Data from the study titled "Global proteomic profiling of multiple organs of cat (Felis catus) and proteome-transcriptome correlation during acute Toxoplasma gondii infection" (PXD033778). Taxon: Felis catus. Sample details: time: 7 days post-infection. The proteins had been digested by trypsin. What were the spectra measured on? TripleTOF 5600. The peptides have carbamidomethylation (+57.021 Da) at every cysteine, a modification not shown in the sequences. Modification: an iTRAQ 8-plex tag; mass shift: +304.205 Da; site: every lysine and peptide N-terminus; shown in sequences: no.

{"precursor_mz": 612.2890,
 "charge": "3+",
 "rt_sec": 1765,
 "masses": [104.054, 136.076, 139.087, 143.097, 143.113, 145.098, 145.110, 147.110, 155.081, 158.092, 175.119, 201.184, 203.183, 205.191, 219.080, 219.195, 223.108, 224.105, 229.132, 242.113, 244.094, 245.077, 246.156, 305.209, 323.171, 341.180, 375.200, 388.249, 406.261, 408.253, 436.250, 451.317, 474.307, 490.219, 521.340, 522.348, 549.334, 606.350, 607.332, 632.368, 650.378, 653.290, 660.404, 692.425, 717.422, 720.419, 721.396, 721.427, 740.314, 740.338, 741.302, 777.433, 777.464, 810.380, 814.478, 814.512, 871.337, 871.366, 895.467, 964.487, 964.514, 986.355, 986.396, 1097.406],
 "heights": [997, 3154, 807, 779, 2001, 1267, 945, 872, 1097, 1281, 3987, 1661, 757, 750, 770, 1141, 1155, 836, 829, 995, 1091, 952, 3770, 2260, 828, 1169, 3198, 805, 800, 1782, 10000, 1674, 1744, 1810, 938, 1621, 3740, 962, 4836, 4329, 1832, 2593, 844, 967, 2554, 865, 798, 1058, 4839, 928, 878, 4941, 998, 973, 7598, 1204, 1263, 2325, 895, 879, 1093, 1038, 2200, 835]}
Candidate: MLTAQDMSYDEAR 99%
PTMs: only the fixed ones
Chemical formula: C69[13C]7H123N20[15N]O27S2
Calculated monoisotopic mass: 1833.8544 Da
Mass error: -5.0 ppm
Matched intensity: 50%
Cleavages seen: 12 of 12
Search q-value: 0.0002
Source protein: Spectrin beta chain (SPTBN1, A0ABI7VQT8)
Position in protein: 1295-1307
Organism: Felis catus
Fragment ions: immonium M (104.054) | immonium Y (136.076) | y_1-NH3 (158.092) | y_1 (175.119) | int MS (219.080) | y_2-NH3 (229.132) | int QD (244.094) | int DE (245.077) | y_2 (246.156) | y_3 (375.200) | a_1 (408.253) | b_1 (436.250) | y_4 (490.219) | a_2 (521.340) | b_2 (549.334) | b_3-H2O (632.368) | b_3 (650.378) | y_5 (653.290) | b_4 (721.427) | y_6 (740.314) | y_7 (871.366) | b_6 (964.514) | y_8 (986.396) | y_9-NH3 (1097.406)